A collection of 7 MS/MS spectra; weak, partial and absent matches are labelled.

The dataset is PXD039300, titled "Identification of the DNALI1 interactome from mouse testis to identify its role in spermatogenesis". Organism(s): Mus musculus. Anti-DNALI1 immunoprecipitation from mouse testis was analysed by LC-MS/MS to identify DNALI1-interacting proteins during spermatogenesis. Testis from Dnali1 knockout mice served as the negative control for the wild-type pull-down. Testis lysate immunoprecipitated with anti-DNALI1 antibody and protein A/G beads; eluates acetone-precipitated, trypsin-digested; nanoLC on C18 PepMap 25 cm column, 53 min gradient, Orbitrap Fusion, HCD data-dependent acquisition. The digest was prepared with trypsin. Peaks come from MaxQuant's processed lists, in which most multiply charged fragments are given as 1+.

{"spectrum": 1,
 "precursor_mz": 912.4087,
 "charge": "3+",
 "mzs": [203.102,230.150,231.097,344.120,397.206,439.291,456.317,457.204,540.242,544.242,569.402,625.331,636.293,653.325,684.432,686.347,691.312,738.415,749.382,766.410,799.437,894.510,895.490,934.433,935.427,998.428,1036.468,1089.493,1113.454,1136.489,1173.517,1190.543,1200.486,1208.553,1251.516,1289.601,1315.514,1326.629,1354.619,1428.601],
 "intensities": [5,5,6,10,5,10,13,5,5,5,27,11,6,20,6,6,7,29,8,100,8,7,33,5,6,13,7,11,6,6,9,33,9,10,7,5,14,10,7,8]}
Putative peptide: TEQNYK(+57.02)NTATVLDSDGSYFM(+15.99)YSK (0.70)
Observed mass: 2734.204 Da
Annotation: 397.206 (y3); 544.242 (y4); 691.312 (y5); 998.428 (y8); 1113.454 (y9); 1200.486 (y10); 1315.514 (y11); 1428.601 (y12); 231.097 (b2); 935.427 (b7); 1036.468 (b8); 1208.553 (b10); 934.433 (y8-CH4SO); 1136.489 (y10-CH4SO); 1251.516 (y11-CH4SO); 1089.493 (b9-H2O); 1190.543 (b10-H2O); 1289.601 (b11-H2O); 203.102 (a2)

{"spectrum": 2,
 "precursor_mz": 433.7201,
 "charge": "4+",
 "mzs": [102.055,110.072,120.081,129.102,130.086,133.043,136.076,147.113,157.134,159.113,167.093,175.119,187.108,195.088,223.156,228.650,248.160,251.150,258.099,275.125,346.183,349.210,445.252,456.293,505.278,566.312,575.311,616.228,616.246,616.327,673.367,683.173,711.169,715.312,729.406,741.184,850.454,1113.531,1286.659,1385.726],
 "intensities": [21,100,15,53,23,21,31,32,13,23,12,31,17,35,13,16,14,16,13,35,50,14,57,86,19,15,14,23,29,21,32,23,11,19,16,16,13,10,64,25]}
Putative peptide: C(+57.02)SVVHEGLHNHLTTK (0.99)
Mass error: -0.5 ppm | Share of listed intensity explained: 35% | Cleavages seen: 6 of 14 | Observed mass: 1730.851 Da | Peptide ends: one end was not made by the enzyme
Annotation: 147.113 (y1); 248.160 (y2); 349.210 (y3); 850.454 (y7); 1286.659 (y11); 1385.726 (y12); 129.102 (y1-H2O); 130.086 (y1-NH3); 133.043 (a1); 102.055 (imm. E); 110.072 (imm. H)

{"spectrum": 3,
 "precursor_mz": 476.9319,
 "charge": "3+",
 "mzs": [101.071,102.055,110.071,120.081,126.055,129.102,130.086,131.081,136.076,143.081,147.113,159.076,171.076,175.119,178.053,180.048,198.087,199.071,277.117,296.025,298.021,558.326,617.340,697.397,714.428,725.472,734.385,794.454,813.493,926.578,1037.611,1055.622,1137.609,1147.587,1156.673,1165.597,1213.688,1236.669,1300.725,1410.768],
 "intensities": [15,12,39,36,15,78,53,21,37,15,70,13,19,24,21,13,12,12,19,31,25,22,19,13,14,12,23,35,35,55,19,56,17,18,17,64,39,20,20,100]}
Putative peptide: QSGTELVRPGASVK (0.99)
Mass error: +0.4 ppm | Share of listed intensity explained: 54% | Cleavages seen: 9 of 13 | Observed mass: 1427.774 Da | Peptide ends: one end was not made by the enzyme
Annotation: 147.113 (y1); 558.326 (y6); 714.428 (y7); 813.493 (y8); 926.578 (y9); 1055.622 (y10); 1156.673 (y11); 1213.688 (y12); 1300.725 (y13); 129.102 (y1-H2O); 130.086 (y1-NH3); 697.397 (y7-NH3); 1037.611 (y10-H2O); 198.087 (b2-H2O); 199.071 (b2-NH3); 1165.597 (b12-H2O); 101.071 (a1); 131.081 (internal-GT-CO); 159.076 (internal-GT); 102.055 (imm. E)

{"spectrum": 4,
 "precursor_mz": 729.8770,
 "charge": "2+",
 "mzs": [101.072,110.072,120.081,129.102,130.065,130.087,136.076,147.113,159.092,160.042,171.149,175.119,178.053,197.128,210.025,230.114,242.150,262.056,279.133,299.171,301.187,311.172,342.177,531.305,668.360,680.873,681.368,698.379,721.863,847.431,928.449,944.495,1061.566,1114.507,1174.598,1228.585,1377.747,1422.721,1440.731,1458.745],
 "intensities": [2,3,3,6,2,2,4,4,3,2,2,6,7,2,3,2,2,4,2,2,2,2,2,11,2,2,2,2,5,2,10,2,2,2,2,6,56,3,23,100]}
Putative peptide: QRTEQGLDWIGR (0.40)
Observed mass: 1457.739 Da
Annotation: 175.119 (y1); 531.305 (y4); 944.495 (y8); 928.449 (b8); 101.072 (a1); 1458.745 (prec); 159.092 (imm. W)

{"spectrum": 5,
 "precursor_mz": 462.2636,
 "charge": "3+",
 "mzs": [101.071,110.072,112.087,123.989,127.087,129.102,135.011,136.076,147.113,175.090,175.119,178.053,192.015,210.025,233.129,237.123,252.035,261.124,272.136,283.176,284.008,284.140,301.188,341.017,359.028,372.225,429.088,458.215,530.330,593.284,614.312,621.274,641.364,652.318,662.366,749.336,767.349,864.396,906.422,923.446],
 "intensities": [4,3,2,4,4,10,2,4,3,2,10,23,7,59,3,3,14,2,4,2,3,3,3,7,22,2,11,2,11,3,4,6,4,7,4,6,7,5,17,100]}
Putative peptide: AMKPWIQPK(+57.02)TK (0.40)
Observed mass: 1383.769 Da
Annotation: 147.113 (y1); 530.330 (y4); 614.312 (b5); 129.102 (y1-H2O); 641.364 (y5-NH3); 175.090 (a2); 101.071 (imm. Q)

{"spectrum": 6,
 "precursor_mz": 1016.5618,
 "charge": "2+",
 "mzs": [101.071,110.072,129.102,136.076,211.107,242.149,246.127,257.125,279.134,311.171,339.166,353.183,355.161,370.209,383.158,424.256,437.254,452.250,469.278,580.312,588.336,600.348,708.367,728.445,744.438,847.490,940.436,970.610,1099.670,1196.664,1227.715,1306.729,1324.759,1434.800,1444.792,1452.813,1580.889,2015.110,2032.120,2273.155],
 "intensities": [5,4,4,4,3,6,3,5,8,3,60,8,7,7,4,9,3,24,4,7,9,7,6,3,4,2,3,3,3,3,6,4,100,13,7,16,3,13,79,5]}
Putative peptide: Q(-17.03)VQLQQSGPELVRPGVSVK (0.25); QVQ(-17.03)LQQSGPELVRPGVSVK (0.10)
Observed mass: 2031.109 Da
Annotation (top candidate): 1324.759 (y13); 1452.813 (y14); 1580.889 (y15); 847.490 (y16++); 211.107 (b2); 339.166 (b3); 452.250 (b4); 580.312 (b5); 708.367 (b6); 129.102 (y1-H2O); 1434.800 (y14-H2O); 311.171 (a3); 424.256 (a4); 2032.120 (prec); 242.149 (internal-QL); 257.125 (internal-QQ); 370.209 (internal-QLQ); 469.278 (internal-VQLQ); 101.071 (imm. Q)

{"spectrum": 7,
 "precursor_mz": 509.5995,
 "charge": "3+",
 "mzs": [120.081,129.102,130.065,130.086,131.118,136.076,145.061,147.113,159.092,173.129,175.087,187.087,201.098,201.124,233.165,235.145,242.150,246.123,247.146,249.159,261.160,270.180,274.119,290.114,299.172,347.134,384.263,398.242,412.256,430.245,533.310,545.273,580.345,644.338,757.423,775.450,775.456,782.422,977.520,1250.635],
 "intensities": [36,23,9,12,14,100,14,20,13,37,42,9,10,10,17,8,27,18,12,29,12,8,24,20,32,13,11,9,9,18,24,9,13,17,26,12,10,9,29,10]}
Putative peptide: YLSWYQQKPWK (0.60)
Observed mass: 1525.777 Da
Annotation: 147.113 (y1); 430.245 (y3); 977.520 (y7); 1250.635 (y9); 129.102 (y1-H2O); 130.086 (y1-NH3); 249.159 (a2); 136.076 (imm. Y); 159.092 (imm. W)